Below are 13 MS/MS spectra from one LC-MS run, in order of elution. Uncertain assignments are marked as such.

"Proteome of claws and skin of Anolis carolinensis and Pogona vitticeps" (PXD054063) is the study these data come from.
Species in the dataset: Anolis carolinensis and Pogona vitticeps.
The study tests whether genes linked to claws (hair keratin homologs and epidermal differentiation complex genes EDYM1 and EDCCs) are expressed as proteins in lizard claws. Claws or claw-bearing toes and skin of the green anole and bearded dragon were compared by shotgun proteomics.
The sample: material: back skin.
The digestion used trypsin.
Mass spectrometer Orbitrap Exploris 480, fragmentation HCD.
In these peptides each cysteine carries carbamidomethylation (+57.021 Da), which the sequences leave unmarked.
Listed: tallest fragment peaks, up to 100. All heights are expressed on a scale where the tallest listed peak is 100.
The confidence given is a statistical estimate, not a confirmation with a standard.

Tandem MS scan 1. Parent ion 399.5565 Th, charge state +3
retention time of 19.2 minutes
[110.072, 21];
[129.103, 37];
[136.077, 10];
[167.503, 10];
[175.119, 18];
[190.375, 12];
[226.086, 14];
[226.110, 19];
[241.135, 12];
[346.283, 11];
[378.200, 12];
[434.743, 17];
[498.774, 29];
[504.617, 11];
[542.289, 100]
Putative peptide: LSQLHERTGR, highly likely, 95%
Modified residues: none | Bonds covered: 5 of 9
Assignments: 175.119 -> y1 +R, 378.200 -> y6^2, 434.743 -> y7^2 +L, 498.774 -> y8^2 +Q, 542.289 -> y9^2 +S, 110.072 -> imm. H

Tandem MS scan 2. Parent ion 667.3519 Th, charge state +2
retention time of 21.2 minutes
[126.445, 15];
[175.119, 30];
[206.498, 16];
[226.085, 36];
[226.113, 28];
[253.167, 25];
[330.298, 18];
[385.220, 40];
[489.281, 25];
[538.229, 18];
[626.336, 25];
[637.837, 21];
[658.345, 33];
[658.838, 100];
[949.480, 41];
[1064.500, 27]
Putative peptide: LRDWHHGVSAR, highly likely, 90%
Modified residues: none | Bonds covered: 5 of 10
Assignments: 175.119 -> y1 +R, 489.281 -> y5, 626.336 -> y6 +H, 949.480 -> y8 +WH, 1064.500 -> y9 +D, 385.220 -> b3 +LRD, 253.167 -> b2-NH3, 658.345 -> precursor-H2O^2, 658.838 -> precursor-NH3^2

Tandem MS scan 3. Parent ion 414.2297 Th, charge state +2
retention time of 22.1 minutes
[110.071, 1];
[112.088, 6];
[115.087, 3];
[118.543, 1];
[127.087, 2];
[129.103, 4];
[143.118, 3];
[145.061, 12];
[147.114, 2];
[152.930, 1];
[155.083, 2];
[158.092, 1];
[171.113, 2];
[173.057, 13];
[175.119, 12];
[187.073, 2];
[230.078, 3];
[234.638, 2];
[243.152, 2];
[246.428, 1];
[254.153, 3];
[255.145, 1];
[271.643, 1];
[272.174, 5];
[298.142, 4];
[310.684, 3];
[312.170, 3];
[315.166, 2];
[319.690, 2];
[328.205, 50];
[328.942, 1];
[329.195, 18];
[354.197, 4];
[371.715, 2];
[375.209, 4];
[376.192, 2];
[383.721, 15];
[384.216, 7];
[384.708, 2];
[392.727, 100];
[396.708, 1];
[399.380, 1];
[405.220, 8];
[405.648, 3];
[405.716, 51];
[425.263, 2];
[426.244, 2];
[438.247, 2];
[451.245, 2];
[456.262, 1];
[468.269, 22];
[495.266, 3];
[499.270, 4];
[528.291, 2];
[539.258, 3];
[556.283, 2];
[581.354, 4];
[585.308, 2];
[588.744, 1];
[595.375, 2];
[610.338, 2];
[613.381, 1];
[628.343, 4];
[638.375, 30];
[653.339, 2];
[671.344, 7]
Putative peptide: KSWPGPR, less likely, 20%; or PKICGPR, less likely, 10%; or something unlisted, more likely than not, 70%
Another sequence also explains some of the peaks.
Assignments, assuming the first: 175.119 -> y1 +R, 272.174 -> y2 +P, 329.195 -> y3 +G, 426.244 -> y4 +P, 499.270 -> b4, 556.283 -> b5 +G, 653.339 -> b6 +P, 158.092 -> y1-NH3, 255.145 -> y2-NH3, 312.170 -> y3-NH3, 539.258 -> b5-NH3, 528.291 -> a5, 405.220 -> precursor-H2O^2, 405.716 -> precursor-NH3^2, 112.088 -> imm. R-NH3

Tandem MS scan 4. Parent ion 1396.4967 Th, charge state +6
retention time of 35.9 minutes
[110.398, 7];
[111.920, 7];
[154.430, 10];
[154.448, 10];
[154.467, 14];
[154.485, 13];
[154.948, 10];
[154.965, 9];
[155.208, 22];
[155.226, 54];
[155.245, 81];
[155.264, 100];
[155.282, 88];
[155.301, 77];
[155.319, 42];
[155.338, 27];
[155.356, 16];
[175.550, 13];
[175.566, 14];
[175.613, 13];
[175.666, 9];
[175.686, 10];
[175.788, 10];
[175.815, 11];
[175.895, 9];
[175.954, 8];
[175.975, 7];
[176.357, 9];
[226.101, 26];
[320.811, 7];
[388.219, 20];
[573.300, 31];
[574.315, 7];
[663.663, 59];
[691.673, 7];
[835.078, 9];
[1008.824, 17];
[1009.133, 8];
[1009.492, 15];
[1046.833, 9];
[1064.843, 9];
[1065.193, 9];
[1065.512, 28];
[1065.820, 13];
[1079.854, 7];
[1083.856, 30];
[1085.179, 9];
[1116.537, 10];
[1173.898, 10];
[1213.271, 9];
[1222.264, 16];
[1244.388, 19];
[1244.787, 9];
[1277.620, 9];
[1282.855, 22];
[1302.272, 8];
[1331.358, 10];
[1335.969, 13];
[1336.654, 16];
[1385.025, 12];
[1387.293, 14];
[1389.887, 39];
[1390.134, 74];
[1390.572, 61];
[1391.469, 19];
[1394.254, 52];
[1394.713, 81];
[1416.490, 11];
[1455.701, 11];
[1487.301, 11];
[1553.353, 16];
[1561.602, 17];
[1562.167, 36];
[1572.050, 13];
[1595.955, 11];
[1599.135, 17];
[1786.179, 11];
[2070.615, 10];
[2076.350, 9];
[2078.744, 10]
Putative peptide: no confident match

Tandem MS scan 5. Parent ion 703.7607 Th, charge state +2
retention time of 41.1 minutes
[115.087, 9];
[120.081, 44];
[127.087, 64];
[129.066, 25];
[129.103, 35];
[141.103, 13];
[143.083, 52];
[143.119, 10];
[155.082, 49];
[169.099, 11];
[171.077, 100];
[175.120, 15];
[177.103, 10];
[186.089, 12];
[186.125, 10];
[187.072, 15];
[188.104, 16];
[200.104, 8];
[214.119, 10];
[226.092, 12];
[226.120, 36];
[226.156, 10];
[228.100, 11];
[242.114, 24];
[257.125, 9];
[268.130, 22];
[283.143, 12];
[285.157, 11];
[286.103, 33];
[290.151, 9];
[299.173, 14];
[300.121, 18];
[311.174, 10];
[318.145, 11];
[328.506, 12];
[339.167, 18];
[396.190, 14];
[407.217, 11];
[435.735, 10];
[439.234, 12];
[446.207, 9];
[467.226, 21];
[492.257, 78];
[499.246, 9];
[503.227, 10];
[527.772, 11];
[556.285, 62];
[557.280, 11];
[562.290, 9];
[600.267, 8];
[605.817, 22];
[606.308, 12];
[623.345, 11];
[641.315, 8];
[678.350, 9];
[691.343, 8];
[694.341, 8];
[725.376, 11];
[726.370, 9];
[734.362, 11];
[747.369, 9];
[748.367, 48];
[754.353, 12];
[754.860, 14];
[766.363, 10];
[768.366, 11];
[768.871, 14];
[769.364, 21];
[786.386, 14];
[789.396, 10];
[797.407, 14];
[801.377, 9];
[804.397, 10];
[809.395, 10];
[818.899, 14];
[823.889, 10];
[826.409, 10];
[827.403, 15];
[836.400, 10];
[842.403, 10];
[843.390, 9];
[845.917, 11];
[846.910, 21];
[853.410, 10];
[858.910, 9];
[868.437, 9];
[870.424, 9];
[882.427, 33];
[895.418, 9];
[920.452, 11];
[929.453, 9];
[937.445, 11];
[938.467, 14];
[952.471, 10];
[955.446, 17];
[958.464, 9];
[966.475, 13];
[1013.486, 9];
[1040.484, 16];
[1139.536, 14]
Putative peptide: not identified

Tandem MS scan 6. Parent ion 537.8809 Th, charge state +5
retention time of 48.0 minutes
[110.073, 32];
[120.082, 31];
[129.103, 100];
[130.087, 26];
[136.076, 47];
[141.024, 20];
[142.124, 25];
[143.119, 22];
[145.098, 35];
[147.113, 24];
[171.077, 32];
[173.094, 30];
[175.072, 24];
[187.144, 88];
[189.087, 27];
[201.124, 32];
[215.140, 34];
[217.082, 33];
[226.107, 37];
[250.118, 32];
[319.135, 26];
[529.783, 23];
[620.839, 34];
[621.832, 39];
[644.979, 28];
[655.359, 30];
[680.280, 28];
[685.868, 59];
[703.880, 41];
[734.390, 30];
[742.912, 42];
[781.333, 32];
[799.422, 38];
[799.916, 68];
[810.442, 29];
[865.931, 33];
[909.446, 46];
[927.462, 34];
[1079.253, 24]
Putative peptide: KDSGEYTITAVNPFGTKQEHVHVK, highly likely, 90%
Modified residues: none | Bonds covered: 6 of 23 | Species: Pogona vitticeps
Assignments: 147.113 -> y1 +K, 655.359 -> y11^2, 703.880 -> y12^2 +P, 810.442 -> y14^2 +VN, 680.280 -> b6, 781.333 -> b7 +T, 129.103 -> y1-H2O, 130.087 -> y1-NH3, 110.073 -> imm. H, 120.082 -> imm. F, 136.076 -> imm. Y

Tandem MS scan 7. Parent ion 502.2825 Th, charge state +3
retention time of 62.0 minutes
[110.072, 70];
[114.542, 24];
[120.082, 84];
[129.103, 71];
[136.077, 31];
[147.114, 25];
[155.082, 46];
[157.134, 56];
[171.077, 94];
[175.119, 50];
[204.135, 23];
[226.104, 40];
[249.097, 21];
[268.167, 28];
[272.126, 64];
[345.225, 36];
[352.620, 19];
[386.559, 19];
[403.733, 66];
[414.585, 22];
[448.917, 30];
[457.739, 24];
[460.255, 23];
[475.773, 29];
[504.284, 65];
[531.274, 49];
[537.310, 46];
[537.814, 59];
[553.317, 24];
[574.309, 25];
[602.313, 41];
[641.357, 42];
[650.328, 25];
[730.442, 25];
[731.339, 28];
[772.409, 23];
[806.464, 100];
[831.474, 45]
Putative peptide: no peptide assigned

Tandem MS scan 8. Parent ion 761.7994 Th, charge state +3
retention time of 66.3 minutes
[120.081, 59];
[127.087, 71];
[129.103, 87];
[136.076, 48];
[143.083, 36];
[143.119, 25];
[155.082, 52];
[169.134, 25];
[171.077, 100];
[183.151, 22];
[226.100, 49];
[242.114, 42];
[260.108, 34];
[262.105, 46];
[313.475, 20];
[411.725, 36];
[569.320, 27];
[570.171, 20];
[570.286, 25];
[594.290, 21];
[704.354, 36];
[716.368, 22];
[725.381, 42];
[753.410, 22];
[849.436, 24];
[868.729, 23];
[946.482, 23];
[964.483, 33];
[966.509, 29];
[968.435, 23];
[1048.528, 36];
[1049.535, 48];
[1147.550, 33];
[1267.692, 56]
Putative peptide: unknown

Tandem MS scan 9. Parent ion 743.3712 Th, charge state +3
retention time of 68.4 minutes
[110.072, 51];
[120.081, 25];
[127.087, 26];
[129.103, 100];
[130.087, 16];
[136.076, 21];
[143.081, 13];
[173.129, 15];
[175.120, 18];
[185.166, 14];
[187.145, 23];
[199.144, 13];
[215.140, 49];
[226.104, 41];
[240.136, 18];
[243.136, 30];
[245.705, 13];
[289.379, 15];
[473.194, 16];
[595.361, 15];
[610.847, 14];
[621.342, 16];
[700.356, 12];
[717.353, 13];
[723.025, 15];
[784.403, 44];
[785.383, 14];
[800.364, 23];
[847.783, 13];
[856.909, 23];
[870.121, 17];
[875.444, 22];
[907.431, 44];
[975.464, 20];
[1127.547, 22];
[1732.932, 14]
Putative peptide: none found

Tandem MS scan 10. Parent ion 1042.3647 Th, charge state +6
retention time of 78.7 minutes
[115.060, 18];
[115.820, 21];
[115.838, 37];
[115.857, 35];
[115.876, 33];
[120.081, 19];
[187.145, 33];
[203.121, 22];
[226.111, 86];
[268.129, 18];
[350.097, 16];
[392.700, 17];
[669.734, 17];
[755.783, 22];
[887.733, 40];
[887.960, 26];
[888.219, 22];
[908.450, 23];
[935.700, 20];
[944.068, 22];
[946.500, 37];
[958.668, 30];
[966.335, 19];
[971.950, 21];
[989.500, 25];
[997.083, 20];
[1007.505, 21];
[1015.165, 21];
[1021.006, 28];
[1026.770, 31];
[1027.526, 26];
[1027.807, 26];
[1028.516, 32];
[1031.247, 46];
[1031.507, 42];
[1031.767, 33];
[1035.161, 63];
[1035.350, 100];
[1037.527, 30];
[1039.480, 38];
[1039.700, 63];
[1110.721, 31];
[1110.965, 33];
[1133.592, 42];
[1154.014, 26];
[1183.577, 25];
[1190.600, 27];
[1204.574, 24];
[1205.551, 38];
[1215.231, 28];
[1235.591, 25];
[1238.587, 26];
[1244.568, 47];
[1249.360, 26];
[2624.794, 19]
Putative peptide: unassigned

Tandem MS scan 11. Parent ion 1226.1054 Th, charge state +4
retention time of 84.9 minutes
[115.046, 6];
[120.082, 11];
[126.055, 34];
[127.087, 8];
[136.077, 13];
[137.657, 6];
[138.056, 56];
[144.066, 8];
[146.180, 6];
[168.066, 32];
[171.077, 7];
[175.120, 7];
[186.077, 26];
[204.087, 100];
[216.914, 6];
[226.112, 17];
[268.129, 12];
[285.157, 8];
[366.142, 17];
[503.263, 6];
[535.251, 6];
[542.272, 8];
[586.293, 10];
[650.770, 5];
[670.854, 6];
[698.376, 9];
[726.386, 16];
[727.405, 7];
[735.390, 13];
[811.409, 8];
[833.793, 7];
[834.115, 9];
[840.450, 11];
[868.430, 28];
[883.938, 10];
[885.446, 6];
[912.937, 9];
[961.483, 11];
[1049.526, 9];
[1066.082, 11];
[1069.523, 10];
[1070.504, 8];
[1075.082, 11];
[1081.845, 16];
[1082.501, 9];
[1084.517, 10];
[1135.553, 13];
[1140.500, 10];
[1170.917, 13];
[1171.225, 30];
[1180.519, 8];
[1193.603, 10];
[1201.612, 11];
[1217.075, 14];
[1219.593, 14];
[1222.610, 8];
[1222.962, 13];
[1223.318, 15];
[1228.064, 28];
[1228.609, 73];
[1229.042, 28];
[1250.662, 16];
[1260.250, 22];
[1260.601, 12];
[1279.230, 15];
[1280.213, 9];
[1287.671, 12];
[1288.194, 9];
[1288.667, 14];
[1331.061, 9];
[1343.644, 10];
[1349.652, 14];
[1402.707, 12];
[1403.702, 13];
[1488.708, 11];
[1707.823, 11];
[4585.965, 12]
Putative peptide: no peptide assigned

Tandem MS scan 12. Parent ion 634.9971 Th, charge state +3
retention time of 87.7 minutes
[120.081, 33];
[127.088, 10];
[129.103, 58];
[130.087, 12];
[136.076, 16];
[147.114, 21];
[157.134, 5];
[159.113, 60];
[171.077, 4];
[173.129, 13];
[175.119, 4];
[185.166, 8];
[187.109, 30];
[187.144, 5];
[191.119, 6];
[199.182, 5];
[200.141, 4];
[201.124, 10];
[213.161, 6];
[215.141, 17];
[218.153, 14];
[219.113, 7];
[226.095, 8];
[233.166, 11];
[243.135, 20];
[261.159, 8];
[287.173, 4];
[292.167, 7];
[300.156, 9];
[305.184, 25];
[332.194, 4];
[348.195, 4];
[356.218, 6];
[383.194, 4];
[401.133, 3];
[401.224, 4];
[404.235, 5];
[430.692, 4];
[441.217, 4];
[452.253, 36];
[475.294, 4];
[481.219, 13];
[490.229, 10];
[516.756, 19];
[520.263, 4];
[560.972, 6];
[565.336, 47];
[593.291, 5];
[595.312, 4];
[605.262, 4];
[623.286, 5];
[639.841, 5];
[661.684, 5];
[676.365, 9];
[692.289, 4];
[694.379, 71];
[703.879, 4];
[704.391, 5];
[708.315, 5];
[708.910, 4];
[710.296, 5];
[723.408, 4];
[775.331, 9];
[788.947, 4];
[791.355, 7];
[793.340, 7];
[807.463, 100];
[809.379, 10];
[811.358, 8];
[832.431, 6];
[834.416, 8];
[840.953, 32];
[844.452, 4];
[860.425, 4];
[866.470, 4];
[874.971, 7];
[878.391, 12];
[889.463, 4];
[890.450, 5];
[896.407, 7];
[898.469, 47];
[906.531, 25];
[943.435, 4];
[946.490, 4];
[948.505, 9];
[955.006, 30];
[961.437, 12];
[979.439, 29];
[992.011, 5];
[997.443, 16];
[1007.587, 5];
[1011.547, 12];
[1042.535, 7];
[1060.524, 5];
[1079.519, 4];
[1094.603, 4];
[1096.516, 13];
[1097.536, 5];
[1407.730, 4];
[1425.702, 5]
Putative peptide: SVYKDDTSTVLELFSAK, almost certain, 99%
Modified residues: none | Bonds covered: 14 of 16 | Species: Pogona vitticeps
Assignments: 147.114 -> y1 +K, 218.153 -> y2 +A, 305.184 -> y3 +S, 452.253 -> y4 +F, 565.336 -> y5 +L, 694.379 -> y6 +E, 807.463 -> y7 +L, 404.235 -> y7^2, 906.531 -> y8 +V, 1007.587 -> y9 +T, 1094.603 -> y10 +S, 1425.702 -> y13 +DDT, 187.109 -> b2 +SV, 593.291 -> b5 +YKD, 708.315 -> b6 +D, 809.379 -> b7 +T, 896.407 -> b8 +S, 997.443 -> b9 +T, 1096.516 -> b10 +V, 129.103 -> y1-H2O, 130.087 -> y1-NH3, 200.141 -> y2-H2O, 201.124 -> y2-NH3, 287.173 -> y3-H2O, 676.365 -> y6-H2O, 791.355 -> b7-H2O, 878.391 -> b8-H2O, 979.439 -> b9-H2O, 490.229 -> b9-H2O^2, 834.416 -> b15-H2O^2, 159.113 -> a2, 185.166 -> int VL-CO, 213.161 -> int VL, 215.141 -> int LE-CO, 233.166 -> int LF-CO, 243.135 -> int LE, 261.159 -> int LF, 292.167 -> int YK, 348.195 -> int LFS, 356.218 -> int LEL, 120.081 -> imm. F, 136.076 -> imm. Y

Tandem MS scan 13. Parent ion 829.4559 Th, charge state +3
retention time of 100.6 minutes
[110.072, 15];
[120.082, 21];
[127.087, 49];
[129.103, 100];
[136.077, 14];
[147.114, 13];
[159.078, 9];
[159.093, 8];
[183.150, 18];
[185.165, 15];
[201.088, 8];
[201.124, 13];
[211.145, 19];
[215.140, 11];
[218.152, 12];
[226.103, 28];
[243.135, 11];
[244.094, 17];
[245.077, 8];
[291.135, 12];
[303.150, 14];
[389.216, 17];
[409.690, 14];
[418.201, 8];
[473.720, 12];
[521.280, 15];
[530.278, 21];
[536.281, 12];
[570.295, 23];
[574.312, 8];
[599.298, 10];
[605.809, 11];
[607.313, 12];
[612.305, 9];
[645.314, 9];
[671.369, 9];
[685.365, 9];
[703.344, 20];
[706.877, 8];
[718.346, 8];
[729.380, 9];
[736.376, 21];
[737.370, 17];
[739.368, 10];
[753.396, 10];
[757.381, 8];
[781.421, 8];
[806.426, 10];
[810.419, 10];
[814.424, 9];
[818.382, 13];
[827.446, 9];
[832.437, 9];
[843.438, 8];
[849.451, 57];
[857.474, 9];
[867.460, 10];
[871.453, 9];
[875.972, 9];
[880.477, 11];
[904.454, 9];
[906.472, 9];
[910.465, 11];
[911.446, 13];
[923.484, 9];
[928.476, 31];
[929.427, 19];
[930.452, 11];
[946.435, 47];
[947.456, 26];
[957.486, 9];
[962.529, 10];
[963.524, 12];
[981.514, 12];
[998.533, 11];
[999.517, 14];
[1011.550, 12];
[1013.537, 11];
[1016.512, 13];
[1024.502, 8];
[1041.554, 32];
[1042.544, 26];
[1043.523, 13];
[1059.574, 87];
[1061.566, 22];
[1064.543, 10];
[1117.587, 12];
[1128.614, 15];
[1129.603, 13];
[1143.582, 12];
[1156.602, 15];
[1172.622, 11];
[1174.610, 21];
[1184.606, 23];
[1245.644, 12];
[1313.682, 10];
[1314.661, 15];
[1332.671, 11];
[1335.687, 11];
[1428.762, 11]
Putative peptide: not identified